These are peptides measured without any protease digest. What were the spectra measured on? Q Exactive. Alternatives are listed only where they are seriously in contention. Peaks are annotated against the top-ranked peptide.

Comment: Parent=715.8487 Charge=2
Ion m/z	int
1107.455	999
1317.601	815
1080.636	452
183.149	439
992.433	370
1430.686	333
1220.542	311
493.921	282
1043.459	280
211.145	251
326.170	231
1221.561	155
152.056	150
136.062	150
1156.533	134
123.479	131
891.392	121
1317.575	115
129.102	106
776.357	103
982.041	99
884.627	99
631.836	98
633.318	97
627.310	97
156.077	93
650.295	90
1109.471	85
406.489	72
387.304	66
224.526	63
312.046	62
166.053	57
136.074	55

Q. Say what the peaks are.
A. y1 +M[Oxidation] 166.053; y6 776.357; y7 +D 891.392; y8 +T 992.433; y9 +D 1107.455; y10 +I 1220.542; y11 +P 1317.601; b2 +IP 211.145; b11(2+) 633.318; y9-CH4SO 1043.459; y11-H2O(2+) 650.295; a2 183.149; precursor 1430.686; int PID 326.170

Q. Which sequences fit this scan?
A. IPIDTDEERPVM[Oxidation] (confidence 0.99)